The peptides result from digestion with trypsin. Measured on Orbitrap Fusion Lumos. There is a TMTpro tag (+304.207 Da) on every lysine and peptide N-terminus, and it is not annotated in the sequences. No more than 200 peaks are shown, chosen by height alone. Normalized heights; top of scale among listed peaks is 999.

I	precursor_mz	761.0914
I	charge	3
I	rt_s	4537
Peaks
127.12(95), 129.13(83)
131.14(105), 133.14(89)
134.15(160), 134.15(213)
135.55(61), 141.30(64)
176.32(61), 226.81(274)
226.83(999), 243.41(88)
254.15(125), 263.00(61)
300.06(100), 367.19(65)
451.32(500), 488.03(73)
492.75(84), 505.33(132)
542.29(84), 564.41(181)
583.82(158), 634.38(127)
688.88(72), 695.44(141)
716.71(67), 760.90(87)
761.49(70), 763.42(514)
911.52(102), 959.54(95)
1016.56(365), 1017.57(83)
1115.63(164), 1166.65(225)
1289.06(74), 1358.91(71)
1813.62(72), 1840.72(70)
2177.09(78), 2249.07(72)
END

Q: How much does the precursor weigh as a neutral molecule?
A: That works out to 2280.252 Da: (m/z − 1.00728) × 3.

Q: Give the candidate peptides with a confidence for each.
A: SIEEPVGVPSATDMIK, very strong

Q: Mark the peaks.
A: y1+ (451.32), y2+ (564.41), y3+ (695.44), y5+ (911.52), y8+ (1166.65), y8++ (583.82), b2+ (505.33), b3+ (634.38), b4+ (763.42), b6+ (959.54), b7+ (1016.56), b8+ (1115.63), internal-PVG (254.15), reporter ion (127.12), reporter ion (129.13), reporter ion (131.14), reporter ion (133.14), reporter ion (134.15), reporter ion (134.15), b7+ 13C (1017.57)

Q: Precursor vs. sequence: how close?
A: The error is -0.4 ppm, given a calculated m/z of 761.0917.

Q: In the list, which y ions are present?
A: y1, y2, y3, y5 and y8.